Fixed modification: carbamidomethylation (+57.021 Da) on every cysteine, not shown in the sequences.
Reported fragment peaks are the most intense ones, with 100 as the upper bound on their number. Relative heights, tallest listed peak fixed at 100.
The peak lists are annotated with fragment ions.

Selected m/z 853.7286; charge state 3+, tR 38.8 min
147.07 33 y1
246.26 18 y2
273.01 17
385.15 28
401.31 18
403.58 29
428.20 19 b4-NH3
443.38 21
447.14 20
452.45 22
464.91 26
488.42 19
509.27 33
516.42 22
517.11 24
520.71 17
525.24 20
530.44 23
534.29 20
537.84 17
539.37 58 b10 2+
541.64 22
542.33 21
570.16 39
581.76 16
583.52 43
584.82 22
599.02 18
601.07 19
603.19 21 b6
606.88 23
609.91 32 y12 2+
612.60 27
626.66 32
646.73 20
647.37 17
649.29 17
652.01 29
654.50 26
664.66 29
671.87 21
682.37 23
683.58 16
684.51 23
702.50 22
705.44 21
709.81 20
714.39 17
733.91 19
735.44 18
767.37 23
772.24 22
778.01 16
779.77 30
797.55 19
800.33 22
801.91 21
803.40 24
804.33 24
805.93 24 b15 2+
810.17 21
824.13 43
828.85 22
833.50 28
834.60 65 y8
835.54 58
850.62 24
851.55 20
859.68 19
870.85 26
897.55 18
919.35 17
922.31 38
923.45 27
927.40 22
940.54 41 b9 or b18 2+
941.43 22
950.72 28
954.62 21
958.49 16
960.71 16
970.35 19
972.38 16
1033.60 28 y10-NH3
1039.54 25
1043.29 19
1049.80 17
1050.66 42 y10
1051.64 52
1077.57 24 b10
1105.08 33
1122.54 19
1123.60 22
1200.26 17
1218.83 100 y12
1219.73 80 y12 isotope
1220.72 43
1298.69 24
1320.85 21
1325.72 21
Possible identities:
1. (+43.01)-DNGDGTHTVHYTPATDGPYTVAVK (75%)

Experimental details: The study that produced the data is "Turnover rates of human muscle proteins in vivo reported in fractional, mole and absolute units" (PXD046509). The sample material stems from Homo sapiens. Sample conditions: material: vastus lateralis muscle; clinical group: healthy, physically active; treatment: daily deuterium oxide (D2O) intake; time: day 8 of D2O intake. Cleaved with trypsin. Recorded with HCD fragmentation (instrument: Q Exactive HF). Expect fragment mass errors of up to 0.5 m/z.